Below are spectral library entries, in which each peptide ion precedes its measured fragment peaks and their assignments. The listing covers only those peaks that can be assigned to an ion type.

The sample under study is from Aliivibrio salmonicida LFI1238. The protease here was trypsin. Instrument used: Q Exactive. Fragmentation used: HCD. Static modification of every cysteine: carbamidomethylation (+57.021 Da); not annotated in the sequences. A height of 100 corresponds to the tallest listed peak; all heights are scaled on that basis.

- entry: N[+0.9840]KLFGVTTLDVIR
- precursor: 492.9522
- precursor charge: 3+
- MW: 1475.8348
peak | ProductMz | Height | Ion
---: | ---: | ---: | ---:
1 | 112.087 | 3 | imm R-17
2 | 120.081 | 32 | imm F
3 | 129.102 | 54 | internal GV-28
4 | 157.097 | 9 | internal GV
5 | 158.092 | 6 | y1-17
6 | 175.108 | 11 | internal TT-28
7 | 175.119 | 46 | y1
8 | 183.113 | 6 | internal VT-18
9 | 185.092 | 12 | internal TT-18
10 | 187.108 | 6 | internal DV-28
11 | 187.144 | 27 | internal TL-28
12 | 201.123 | 6 | internal VT
13 | 203.102 | 11 | internal TT
14 | 205.097 | 5 | internal FG
15 | 215.102 | 8 | internal DV
16 | 215.139 | 6 | internal TL
17 | 226.118 | 14 | b2-18
18 | 229.118 | 6 | internal LD
19 | 233.165 | 10 | internal LF-28
20 | 240.134 | 4 | internal GVT-18
21 | 244.129 | 15 | b2
22 | 258.145 | 3 | internal GVT
23 | 261.159 | 9 | internal LF
24 | 271.176 | 14 | y2-17
25 | 288.203 | 15 | y2
26 | 318.181 | 11 | internal LFG
27 | 328.186 | 6 | internal LDV
28 | 330.166 | 6 | internal TLD
29 | 339.203 | 7 | b3-18
30 | 357.212 | 5 | b3
31 | 387.271 | 55 | y3
32 | 389.254 | 7 | internal KLF
33 | 417.249 | 4 | internal LFGV
34 | 485.270 | 4 | y4-17
35 | 502.298 | 100 | y4
36 | 533.308 | 5 | a5
37 | 561.302 | 10 | b5
38 | 615.383 | 54 | y5
39 | 632.375 | 4 | a6
40 | 660.370 | 9 | b6
41 | 716.429 | 36 | y6
42 | 743.408 | 5 | b7-18
43 | 817.477 | 15 | y7
ID confidence: 98%